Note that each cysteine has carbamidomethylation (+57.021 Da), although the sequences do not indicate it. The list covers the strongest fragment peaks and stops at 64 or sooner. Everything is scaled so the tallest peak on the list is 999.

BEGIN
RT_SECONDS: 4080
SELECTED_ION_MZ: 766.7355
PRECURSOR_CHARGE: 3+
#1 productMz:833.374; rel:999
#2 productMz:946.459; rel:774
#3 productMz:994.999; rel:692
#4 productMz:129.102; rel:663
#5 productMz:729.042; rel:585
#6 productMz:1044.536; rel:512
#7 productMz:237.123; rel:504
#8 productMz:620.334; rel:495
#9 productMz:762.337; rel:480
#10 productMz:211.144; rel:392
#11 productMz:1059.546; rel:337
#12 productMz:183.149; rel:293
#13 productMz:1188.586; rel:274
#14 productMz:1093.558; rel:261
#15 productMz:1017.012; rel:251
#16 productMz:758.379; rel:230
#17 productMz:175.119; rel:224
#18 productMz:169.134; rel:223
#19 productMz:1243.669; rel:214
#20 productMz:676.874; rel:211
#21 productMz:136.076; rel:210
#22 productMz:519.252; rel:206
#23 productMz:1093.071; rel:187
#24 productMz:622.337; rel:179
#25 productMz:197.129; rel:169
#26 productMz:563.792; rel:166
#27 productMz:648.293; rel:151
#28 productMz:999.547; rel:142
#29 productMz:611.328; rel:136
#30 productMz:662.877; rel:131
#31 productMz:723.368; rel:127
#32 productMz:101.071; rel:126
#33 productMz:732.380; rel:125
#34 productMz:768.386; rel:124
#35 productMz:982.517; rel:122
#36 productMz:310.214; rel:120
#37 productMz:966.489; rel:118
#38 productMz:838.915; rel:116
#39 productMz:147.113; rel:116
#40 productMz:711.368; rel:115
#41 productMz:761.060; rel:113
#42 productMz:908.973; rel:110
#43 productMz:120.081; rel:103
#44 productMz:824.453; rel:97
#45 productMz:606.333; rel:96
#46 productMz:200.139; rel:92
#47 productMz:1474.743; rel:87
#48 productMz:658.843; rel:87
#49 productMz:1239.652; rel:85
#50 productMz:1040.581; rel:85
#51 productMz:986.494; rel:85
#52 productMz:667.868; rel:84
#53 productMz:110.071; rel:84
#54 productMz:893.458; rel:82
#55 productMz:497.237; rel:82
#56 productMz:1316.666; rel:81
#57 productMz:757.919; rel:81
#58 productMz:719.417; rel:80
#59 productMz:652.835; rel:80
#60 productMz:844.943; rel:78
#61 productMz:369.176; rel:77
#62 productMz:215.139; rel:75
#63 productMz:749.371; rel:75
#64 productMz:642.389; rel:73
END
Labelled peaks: 175.119 y1, 519.252 y4, 648.293 y5, 762.337 y6, 833.374 y7, 946.459 y8, 1059.546 y9, 1188.586 y10, 1316.666 y11, 658.843 y11^2, 1474.743 y13, 844.943 y15^2, 908.973 y16^2, 966.489 y17^2, 994.999 y18^2, 1044.536 y19^2, 729.042 y20^3, 211.144 b2, 310.214 b3, 711.368 b7, 824.453 b8, 982.517 b10, 1239.652 b12, 620.334 b12^2, 676.874 b13^2, 986.494 y18-17^2, 611.328 b12-18^2, 667.868 b13-18^2, 183.149 a2, 761.060 p-17^3, 169.134 internal PV-28, 197.129 internal PV, 200.139 internal AK, 215.139 internal TL, 369.176 internal PVGD, 497.237 internal PVGDQ, 101.071 Imm-Q
Plausible peptides:
#1 LPVGDQTLSAKEIIANESQER (prob. 99%)
Modifications: none; Formula: C97H164N28O36; Theoretical neutral mass: 2297.1863 Da; Precursor error: -0.7 ppm; Intensity explained: 66%; Backbone bonds with an ion: 17 of 20; Protein: Phosphoribosylformylglycinamidine synthase (purL, A0A6N2TJN0); Position in protein: 476-496; Precursor neutral mass: 2297.185 Da

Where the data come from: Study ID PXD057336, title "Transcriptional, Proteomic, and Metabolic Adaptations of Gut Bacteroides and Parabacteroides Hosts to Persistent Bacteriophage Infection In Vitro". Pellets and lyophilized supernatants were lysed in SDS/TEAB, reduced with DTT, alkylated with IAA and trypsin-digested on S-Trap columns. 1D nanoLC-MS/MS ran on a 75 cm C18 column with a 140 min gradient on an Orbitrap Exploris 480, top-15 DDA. The peptides result from digestion with trypsin. The instrument was Orbitrap Exploris 480, and the fragmentation method was HCD.